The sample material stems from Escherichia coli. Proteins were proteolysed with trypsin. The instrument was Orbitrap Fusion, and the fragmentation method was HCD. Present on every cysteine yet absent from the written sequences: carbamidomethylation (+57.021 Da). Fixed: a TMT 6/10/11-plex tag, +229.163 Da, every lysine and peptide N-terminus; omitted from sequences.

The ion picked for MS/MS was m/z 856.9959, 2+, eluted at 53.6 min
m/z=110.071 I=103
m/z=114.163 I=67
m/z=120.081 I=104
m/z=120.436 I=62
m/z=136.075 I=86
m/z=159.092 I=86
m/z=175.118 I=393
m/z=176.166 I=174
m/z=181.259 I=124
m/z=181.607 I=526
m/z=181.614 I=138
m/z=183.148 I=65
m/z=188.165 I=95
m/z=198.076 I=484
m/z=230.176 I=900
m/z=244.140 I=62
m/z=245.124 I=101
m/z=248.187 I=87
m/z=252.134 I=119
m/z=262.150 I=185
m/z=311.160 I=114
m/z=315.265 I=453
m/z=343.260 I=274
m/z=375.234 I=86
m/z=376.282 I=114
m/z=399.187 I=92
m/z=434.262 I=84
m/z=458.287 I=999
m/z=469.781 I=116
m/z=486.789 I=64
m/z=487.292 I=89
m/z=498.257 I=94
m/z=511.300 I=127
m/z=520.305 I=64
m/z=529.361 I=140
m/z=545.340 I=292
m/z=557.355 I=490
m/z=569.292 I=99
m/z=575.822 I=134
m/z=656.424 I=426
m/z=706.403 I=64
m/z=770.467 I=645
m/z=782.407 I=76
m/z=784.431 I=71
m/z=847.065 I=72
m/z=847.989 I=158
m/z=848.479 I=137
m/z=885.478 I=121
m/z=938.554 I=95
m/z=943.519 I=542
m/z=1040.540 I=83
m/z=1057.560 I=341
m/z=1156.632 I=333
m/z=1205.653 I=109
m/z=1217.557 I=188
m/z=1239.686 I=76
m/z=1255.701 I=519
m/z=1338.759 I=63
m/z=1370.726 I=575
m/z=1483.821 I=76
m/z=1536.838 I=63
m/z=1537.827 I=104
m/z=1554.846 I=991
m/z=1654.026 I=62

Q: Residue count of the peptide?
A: 14 residues long.

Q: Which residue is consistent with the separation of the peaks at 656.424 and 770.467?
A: The separation is 114.043, consistent with asparagine (N) at residue mass 114.043.

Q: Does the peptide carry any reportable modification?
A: No, none.

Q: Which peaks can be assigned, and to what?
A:
175.12  y1
244.14  y2-H2O
245.12  y2-NH3
262.15  y2
315.27  a1
343.26  b1
375.23  y3
399.19  int PATE
458.29  b2
529.36  a3
545.34  y5
557.36  b3
569.29  int PATEAV
656.42  b4
770.47  b5
847.99  p-H2O++
848.48  p-NH3++
938.55  b7
943.52  y9
1040.54  y10-NH3
1057.56  y10
1156.63  y11
1239.69  b10
1255.70  y12
1338.76  b11
1370.73  y13

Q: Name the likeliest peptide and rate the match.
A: IDVVNPATEAVISR (confidence 99%)

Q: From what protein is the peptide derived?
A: Lactaldehyde dehydrogenase (aldA, P25553), residues 24 to 37.